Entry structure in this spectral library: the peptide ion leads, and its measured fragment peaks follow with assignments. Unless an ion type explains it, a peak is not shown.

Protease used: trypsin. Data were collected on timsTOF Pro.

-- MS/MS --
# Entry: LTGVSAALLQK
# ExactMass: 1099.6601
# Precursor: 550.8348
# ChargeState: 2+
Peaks
254.146 ... 12 (b_3-H2O) | 258.143 ... 14 (y_2-NH3) | 272.163 ... 4 (b_3) | 275.170 ... 18 (y_2) | 315.165 ... 11 (internal-GVSA) | 353.215 ... 16 (b_4-H2O)
388.255 ... 10 (y_3) | 501.342 ... 14 (y_4) | 555.353 ... 4 (y_5-NH3) | 572.341 ... 5 (a_7) | 572.377 ... 14 (y_5) | 582.319 ... 15 (b_7-H2O)
600.335 ... 6 (b_7) | 643.418 ... 21 (y_6) | 713.414 ... 4 (b_8) | 730.445 ... 100 (y_7) | 829.506 ... 9 (y_8) | 869.505 ... 4 (y_9-NH3)
886.537 ... 52 (y_9) | 987.592 ... 4 (y_10)
Assignment confidence: 99%

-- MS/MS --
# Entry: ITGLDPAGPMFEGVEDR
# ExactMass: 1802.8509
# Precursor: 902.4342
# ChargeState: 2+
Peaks
197.130 ... 4 (b_2-H2O) | 272.157 ... 7 (b_3) | 387.185 ... 13 (internal-TGLD) | 482.257 ... 4 (b_5-H2O) | 500.268 ... 21 (b_5) | 568.752 ... 6 (y_10^2+)
575.275 ... 23 (y_5) | 597.327 ... 4 (b_6) | 640.363 ... 4 (a_7) | 668.352 ... 5 (b_7) | 686.320 ... 6 (y_6-H2O) | 704.314 ... 9 (y_6)
710.306 ... 6 (y_13^2+) | 725.371 ... 19 (b_8) | 851.396 ... 18 (y_7) | 893.432 ... 17 (parent-H2O^2+) | 893.920 ... 18 (parent-NH3^2+) | 982.418 ... 5 (y_8)
1079.475 ... 23 (y_9) | 1136.496 ... 23 (y_10) | 1304.588 ... 88 (y_12) | 1690.769 ... 11 (y_16) | 1803.852 ... 100 (parent)
Assignment confidence: 99%

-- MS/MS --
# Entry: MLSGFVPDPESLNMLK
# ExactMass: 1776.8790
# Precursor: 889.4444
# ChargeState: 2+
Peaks
217.136 ... 1 (a_2) | 292.129 ... 8 (internal-SGF) | 332.160 ... 1 (b_3) | 389.184 ... 7 (b_4) | 391.193 ... 6 (internal-SGFV) | 391.237 ... 2 (y_3)
466.243 ... 2 (y_8^2+) | 488.252 ... 2 (y_4-NH3) | 508.256 ... 19 (a_5) | 518.238 ... 6 (b_5-H2O) | 536.249 ... 18 (b_5) | 572.292 ... 3 (y_10^2+)
607.321 ... 17 (a_6) | 617.307 ... 10 (b_6-H2O) | 621.828 ... 2 (y_11^2+) | 635.316 ... 27 (b_6) | 705.395 ... 5 (y_6) | 880.445 ... 1 (parent-H2O^2+)
914.452 ... 1 (y_8-NH3) | 931.489 ... 23 (y_8) | 1046.515 ... 1 (y_9) | 1125.550 ... 5 (y_10-H2O) | 1143.563 ... 100 (y_10) | 1242.635 ... 18 (y_11)
1389.708 ... 1 (y_12) | 1533.759 ... 2 (y_14)
Assignment confidence: 99%